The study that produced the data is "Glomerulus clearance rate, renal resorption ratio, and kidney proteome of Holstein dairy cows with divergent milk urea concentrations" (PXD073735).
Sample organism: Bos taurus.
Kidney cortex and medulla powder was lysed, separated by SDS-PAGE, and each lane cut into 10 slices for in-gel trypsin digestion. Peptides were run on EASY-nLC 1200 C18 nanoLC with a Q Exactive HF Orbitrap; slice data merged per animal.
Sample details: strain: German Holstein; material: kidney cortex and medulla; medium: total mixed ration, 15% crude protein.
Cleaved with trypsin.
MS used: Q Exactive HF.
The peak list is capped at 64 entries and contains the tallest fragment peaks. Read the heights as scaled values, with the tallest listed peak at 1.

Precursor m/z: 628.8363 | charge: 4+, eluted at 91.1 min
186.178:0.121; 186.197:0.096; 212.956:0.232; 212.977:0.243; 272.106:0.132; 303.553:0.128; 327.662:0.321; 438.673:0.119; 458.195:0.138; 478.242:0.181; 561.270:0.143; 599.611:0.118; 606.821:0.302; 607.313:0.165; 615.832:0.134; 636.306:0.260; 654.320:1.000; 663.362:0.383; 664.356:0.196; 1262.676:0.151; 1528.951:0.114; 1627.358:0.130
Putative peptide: QAAQKLEQFVSLLMASIPVSGHTG
Estimated confidence: 0.60
Close rivals: something else (confidence 0.40)
Precursor neutral mass: 2511.316 Da
Peak annotations: 327.662: y7++, 458.195: y5, 478.242: internal PVSGH, 606.821: b11-H2O++, 607.313: b11-NH3++, 615.832: b11++, 636.306: y7-H2O, 654.320: y7, 663.362: b12-H2O++